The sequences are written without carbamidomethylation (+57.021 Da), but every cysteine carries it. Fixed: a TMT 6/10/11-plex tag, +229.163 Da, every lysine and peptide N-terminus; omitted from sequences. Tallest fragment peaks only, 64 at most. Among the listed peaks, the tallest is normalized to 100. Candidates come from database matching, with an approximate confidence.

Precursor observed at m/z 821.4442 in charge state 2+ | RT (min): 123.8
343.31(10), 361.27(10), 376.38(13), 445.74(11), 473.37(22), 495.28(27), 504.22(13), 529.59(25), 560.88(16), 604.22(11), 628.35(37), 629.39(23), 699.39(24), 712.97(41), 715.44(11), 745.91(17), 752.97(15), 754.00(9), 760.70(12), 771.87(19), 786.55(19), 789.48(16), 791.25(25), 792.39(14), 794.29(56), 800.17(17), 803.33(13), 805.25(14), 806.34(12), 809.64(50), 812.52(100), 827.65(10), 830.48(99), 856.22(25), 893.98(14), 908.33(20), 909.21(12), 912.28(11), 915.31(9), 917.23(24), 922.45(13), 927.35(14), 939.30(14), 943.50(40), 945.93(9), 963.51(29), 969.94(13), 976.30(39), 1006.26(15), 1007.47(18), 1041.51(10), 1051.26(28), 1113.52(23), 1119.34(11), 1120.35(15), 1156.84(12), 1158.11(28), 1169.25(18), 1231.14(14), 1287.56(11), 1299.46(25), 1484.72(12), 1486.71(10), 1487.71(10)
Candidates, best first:
#1 LGEWDLPEAVQR, very high
PTMs: only the fixed ones
Elemental formula: C71[13C]4H117N18[15N]O22
Intensity explained: 17%
Bonds covered: 6 of 11
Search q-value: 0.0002
Precursor neutral mass: 1640.874 Da
Order not fixed by the main ion series: G2-E3, P7-E8, A9-R12
What each peak is:
| m/z | ion |
|---|---|
| 343.31 | b1 |
| 473.37 | y4 |
| 699.39 | y6 |
| 715.44 | b4 |
| 830.48 | b5 |
| 943.50 | b6 |
| 1113.52 | y9 |

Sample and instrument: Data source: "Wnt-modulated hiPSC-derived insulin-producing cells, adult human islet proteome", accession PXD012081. Organism: Homo sapiens. Sample conditions: run type: fraction series; material: hiPSC-derived pancreatic endocrine cells and adult pancreatic islets (mixed in TMT pool); extract: basic pH reversed-phase peptide fraction. The proteins underwent trypsin digestion. Instrument: Orbitrap Fusion; fragmentation: CID. Low-resolution MS/MS; allow 0.5 m/z on fragment masses.